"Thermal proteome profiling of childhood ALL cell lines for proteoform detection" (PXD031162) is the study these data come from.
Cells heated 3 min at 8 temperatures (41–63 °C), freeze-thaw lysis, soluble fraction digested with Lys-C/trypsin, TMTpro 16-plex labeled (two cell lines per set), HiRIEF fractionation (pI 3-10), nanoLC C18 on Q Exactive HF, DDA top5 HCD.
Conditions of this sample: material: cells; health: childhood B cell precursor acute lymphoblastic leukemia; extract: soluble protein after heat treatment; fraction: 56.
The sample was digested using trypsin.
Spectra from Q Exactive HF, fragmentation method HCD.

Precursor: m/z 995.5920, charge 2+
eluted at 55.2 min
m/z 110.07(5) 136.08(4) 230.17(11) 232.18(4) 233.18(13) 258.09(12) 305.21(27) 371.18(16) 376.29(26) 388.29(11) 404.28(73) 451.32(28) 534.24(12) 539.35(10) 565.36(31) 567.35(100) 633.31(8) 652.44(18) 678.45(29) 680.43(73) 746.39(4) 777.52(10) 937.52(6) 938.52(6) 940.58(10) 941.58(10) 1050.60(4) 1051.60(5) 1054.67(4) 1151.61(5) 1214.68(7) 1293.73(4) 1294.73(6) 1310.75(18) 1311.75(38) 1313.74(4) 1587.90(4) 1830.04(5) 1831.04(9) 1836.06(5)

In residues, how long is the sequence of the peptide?
Its length is 11 residues.

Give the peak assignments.
imm. Y: 136.08
internal-PC(cam): 258.09
cleaved tag: 305.21
internal-IPC(cam): 371.18
a1: 376.29
b1: 404.28
y1: 451.32
internal-YIPC(cam): 534.24
a2: 539.35
y2: 565.36
b2: 567.35
internal-PC(cam)IYV: 633.31
a3: 652.44
y3: 678.45
b3: 680.43
internal-PC(cam)IYVL: 746.39
y4: 777.52
b5: 937.52
b5 isotope: 938.52
y5: 940.58
y5 isotope: 941.58
b6: 1050.60
b6 isotope: 1051.60
y8-NH3: 1293.73
b8-H2O: 1294.73
y8: 1310.75

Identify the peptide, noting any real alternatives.
(tmtpro)-VYIPC(cam)IYVLNK(tmtpro)
Match probability: 99%

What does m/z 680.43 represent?
The peak at m/z 680.43 belongs to b3, i.e. the first 3 residues (VYI), charge 1+.

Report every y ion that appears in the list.
y1, y2, y3, y4, y5 and y8.

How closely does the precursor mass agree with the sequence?
The m/z calculates to 995.5882, so the error is +3.8 ppm.

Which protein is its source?
Developmentally-regulated GTP-binding protein 1 (DRG1, Q9Y295), residues 239 to 249.